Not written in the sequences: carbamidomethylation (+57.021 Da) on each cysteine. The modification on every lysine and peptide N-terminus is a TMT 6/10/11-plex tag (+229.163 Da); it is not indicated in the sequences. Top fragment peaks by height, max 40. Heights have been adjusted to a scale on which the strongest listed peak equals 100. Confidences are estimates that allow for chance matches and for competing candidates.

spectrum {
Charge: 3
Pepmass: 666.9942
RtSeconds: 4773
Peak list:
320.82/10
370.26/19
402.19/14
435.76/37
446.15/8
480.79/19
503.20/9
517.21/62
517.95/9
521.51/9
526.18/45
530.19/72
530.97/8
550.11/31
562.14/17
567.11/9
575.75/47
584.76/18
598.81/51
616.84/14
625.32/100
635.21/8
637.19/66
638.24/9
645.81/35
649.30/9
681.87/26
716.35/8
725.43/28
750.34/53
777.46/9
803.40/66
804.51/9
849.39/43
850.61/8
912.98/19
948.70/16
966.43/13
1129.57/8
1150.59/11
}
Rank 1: ANFSQNCVVLSCQSR
ID confidence: 99%
Alternatives: -
PTMs: only the fixed ones
Formula: C79[13C]4H136N25[15N]O27S2
Monoisotopic mass: 1997.9614 Da
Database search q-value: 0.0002
Source protein: Defective in cullin neddylation protein (PAPYR_654, A0ABQ8UU55)
Protein positions: 43-57
Order not shown by the fragments: A1-F3, C12-S14
Ions assigned: 446.15 (b(6)(2+)); 517.21 (b(7)-18(2+)); 526.18 (b(7)(2+)); 550.11 (y(4)); 562.14 (b(3)); 575.75 (b(8)(2+)); 625.32 (b(9)(2+)); 637.19 (y(5)); 638.24 (y(5) M+1); 649.30 (b(4)); 681.87 (b(10)(2+)); 716.35 (b(11)-18(2+)); 725.43 (b(11)(2+)); 750.34 (y(6)); 777.46 (b(5)); 849.39 (y(7)); 912.98 (b(14)(2+)); 948.70 (y(8)); 1150.59 (b(8))

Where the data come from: Biological source: Paratrimastix pyriformis. Sample conditions: material: cells; tmt channels: differential centrifugation subcellular fractions (LOPIT). Digestion enzyme: trypsin. For these measurements the instrument was Orbitrap Fusion and fragmentation was done by CID. Expect fragment mass errors of up to 0.5 m/z.